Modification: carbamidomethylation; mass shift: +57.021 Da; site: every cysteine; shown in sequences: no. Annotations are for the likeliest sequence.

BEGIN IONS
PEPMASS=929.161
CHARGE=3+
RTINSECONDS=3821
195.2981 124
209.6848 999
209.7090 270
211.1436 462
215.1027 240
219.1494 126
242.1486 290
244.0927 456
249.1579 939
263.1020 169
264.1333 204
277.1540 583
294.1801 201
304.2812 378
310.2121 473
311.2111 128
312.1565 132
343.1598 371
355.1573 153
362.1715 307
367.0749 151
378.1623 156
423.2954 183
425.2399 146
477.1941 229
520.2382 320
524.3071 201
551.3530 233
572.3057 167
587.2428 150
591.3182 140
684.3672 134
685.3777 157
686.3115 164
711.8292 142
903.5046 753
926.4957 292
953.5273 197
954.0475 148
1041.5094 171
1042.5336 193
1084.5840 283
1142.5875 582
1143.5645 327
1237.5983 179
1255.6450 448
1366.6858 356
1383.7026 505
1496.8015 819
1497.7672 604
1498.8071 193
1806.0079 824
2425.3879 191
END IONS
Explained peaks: 294.18 = y2 +FK, 926.50 = y7, 1041.51 = y8 +D, 1142.59 = y9 +T, 1255.65 = y10 +L, 1383.70 = y11 +Q, 1496.80 = y12 +I, 1806.01 = y15 +PLV, 903.50 = y15^2, 277.15 = b2 +YL, 520.24 = b4 +QD, 1366.69 = y11-17, 249.16 = a2, 211.14 = int. PL, 215.10 = int. DV, 242.15 = int. LQ, 244.09 = int. QD, 263.10 = int. FD, 310.21 = int. VPL, 312.16 = int. DVP, 343.16 = int. QDV, 362.17 = int. DVF, 423.30 = int. PLVI, 425.24 = int. DVPL, 477.19 = int. DVFD, 551.35 = int. PLVIQ
Putative peptide: YLQDVFDVPLVIQLTDDEKFLFK - fairly high
Modifications: none | Formula: C133H201N27O38 | Theoretical neutral mass: 2784.4626 Da | Species: Toxoplasma gondii | Neutral mass: 2784.461 Da | Order not fixed by the main ion series: Y1-L2, Q3-D4, V5-V8, P9-V11, D17-L21, F22-K23

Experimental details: The sample was sourced from Toxoplasma gondii GT1. The study characterises Daughter Cell Scaffold proteins (DCS1, DCS2, PP2A-B2/DCS3) needed for cytokinetic abscission in Toxoplasma gondii tachyzoites. HA-tagged auxin-degradable strains and the parental Tir1 strain were used in anti-HA co-immunoprecipitations, with input and bound fractions analysed by mass spectrometry to find interacting partners. Conditions of this sample: material: tachyzoites. The protein sample was treated with trypsin for digestion. The instrument was Q Exactive.